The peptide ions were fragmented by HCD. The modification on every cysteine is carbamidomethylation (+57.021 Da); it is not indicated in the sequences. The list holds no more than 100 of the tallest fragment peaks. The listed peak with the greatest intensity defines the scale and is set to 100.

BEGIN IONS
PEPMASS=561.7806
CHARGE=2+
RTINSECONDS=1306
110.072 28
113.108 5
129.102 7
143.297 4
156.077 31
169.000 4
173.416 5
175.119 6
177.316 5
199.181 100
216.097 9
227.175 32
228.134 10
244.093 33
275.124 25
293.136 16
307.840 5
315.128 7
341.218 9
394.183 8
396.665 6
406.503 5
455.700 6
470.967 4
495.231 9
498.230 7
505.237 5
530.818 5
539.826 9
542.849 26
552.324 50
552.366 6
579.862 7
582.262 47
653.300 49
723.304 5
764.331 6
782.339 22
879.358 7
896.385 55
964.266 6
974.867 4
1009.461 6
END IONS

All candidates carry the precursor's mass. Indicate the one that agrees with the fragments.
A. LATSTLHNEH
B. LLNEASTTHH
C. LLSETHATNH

B: LLNEASTTHH. In terms of matched b and y ions, the counts are 3 for A, 12 for B and 5 for C.

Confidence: very strong, 99%
Ions assigned:
| m/z | ion |
|---|---|
| 199.181 | a2 |
| 896.385 | y8 |
| 653.300 | y6 |
| 582.262 | y5 |
| 244.093 | int(NE) |
| 227.175 | b2 |
| 156.077 | y1 |
| 110.072 | Imm-H |
| 275.124 | y2-H2O |
| 782.339 | y7 |
| 293.136 | y2 |
| 228.134 | int(LN) |
| 341.218 | b3 |
| 495.231 | y4 |
| 216.097 | int(NE-CO) |
| 394.183 | y3 |
| 879.358 | y8-NH3 |
| 315.128 | int(NEA) |
| 764.331 | y7-H2O |
| 1009.461 | y9 |
| 505.237 | y9++ |